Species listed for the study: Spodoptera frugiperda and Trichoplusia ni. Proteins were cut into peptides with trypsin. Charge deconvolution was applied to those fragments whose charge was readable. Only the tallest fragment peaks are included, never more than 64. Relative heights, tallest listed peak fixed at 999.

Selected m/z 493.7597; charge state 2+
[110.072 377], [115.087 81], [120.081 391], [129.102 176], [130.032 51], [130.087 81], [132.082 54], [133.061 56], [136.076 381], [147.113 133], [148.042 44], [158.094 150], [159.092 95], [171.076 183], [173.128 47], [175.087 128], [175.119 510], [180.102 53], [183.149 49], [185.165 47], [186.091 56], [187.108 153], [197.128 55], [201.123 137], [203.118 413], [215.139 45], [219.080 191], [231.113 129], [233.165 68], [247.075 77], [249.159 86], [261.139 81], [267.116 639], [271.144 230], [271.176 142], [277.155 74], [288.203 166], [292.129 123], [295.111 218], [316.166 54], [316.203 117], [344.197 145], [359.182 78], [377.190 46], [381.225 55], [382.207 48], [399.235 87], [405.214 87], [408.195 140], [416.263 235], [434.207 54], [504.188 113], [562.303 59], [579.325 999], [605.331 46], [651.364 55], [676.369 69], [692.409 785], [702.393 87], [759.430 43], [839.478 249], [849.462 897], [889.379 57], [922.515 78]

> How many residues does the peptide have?
7 residues.

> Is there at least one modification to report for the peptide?
Yes. On the peptide: oxidation on M1.

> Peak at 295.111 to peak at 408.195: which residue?
A gap of 113.084 fits leucine or isoleucine (L/I), residue mass 113.084.

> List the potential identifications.
M(+15.99)FLYQLR
Probability: 0.99
Other contenders: n/a

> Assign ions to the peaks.
120.081 = Imm-F, 136.076 = Imm-Y, 158.094 = y1-17, 175.119 = y1, 231.113 = b2-64, 249.159 = LY-28 internal, 267.116 = a2, 271.176 = y2-17, 277.155 = LY internal, 288.203 = y2, 292.129 = YQ internal, 295.111 = b2, 344.197 = b3-64, 399.235 = y3-17, 405.214 = LYQ internal, 408.195 = b3, 416.263 = y3, 562.303 = y4-17, 579.325 = y4, 692.409 = y5, 839.478 = y6

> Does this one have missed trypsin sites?
There are none.

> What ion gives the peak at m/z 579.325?
For m/z 579.325, the assignment is y4: the last 4 residues (YQLR), charge 1+.

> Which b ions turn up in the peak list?
b2 and b3.

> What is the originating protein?
SFRICE_015414 (SFRICE_015414, A0A2H1VVD7, Spodoptera frugiperda), residues 926 to 932 (other genes whose proteins hold it: 3).